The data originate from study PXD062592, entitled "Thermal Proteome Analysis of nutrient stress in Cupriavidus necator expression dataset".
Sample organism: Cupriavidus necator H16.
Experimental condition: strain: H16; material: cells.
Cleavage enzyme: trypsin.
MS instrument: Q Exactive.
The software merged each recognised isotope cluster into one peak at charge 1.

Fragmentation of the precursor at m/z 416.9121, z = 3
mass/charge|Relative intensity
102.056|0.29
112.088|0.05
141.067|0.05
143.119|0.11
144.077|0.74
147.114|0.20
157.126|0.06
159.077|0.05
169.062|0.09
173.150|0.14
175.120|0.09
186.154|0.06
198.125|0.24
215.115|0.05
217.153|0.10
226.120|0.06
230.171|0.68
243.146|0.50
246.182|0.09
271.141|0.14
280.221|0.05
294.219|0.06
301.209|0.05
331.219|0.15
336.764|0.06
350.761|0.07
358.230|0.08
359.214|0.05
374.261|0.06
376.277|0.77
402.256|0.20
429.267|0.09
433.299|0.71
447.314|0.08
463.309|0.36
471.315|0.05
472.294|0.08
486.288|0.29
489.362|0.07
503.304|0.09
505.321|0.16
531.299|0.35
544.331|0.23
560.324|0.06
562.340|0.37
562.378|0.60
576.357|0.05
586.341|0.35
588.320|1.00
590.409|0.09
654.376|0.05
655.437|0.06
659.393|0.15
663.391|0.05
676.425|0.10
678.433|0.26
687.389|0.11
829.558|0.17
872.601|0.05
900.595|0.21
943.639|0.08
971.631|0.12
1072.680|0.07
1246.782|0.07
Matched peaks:
376.277  y1 +K[+229.1629]
433.299  y2 +G
217.153  y2 2+
562.340  y3 +E
331.219  b1 +[+229.1629]-T
402.256  b2 +A
531.299  b3 +E
588.320  b4 +G
687.389  b5 +V
544.331  y3-H2O
374.261  a2
503.304  a3
560.324  a4
659.393  a5
102.056  E immonium
230.171  intact tag
Candidates:
* [+229.1629]-TAEGVEGK[+229.1629], 99%
Mods: a TMT 6/10/11-plex tag on the N-terminus and a TMT 6/10/11-plex tag on K8 | Calculated mass: 1247.7127 Da | Share of listed intensity explained: 44% | Bond coverage: 7 of 7 | Organism: Cupriavidus necator | Observed mass: 1247.714 Da | Order not fixed by the main ion series: none